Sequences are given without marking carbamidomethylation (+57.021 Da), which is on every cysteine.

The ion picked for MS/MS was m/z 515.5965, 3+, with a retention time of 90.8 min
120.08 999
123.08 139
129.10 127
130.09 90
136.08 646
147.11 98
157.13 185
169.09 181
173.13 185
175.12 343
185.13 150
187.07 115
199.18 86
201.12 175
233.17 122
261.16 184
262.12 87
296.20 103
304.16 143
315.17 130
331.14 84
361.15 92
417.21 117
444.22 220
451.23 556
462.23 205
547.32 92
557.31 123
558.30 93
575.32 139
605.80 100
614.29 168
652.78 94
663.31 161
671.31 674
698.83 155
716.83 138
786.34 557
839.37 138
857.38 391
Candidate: IFNSLLADGYFER - confident
Formula: C72H105N17O21; Calculated mass: 1543.7671 Da; Precursor mass error: +0.4 ppm; Cleavages seen: 10 of 12; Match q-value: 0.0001; Neutral mass: 1543.768 Da
Marked peaks: 120.08: Imm-F, 136.08: Imm-Y, 157.13: internal-LA-CO, 173.13: internal-SL-CO, 175.12: y1, 185.13: internal-LA, 187.07: internal-AD, 201.12: internal-SL, 233.17: a2, 261.16: b2, 262.12: internal-FN, 304.16: y2, 315.17: internal-NSL, 444.22: b4-H2O, 451.23: y3, 462.23: b4, 547.32: a5, 557.31: b5-H2O, 558.30: b5-NH3, 575.32: b5, 614.29: y4, 671.31: y5, 786.34: y6, 839.37: y7-H2O, 857.38: y7

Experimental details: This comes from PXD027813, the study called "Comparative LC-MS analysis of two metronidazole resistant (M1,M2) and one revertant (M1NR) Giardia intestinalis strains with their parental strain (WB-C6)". In terms of species, the sample is from Giardia lamblia ATCC 50803. Experimental condition: material: trophozoite cells; medium: TYI-S-33; strain: WB-C6; genotype: parental, metronidazole sensitive. The digest was prepared with trypsin. Spectra were acquired by HCD fragmentation; the instrument was Q Exactive Plus.